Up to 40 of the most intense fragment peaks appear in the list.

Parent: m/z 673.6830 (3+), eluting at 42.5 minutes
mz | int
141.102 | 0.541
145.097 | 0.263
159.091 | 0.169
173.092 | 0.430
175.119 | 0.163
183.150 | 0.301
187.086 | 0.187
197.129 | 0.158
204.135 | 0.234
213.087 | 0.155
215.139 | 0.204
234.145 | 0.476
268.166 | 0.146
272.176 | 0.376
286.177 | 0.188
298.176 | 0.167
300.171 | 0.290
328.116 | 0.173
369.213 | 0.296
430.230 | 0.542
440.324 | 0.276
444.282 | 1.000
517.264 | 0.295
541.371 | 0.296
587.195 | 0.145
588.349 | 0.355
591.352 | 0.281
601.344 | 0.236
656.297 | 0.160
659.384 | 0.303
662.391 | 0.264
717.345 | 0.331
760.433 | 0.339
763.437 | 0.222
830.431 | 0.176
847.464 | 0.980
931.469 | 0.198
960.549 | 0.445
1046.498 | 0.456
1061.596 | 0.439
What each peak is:
mz,ion
234.145,y2 +SK
444.282,y4 +PI
591.352,y5 +F
662.391,y6 +A
763.437,y7 +T
440.324,b4
541.371,b5 +T
298.176,internal-VTP
328.116,internal-PDD
587.195,internal-PDDGSD
Proposed peptides:
1. KIVVTPDDGSDETAFPISK 45%
2. KLVVTPDDGSDETAFPISK 45%
These differ only by I and L, which have the same mass.
Looks chimeric with: TALTLSTAGAATLR (2+, m/z 673.89): b2 173.092, y1 175.119, b3 286.177, y6 588.349, y7 659.384, y8 760.433, y9 847.464, y10 960.549, y11 1061.596

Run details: The sample was taken from Streptomyces peucetius subsp. caesius. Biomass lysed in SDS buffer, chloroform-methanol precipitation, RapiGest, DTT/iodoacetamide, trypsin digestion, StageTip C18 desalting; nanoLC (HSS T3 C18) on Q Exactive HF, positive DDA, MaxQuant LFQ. Protein digestion was performed with trypsin. The instrument was Q Exactive HF, and the fragmentation method was HCD.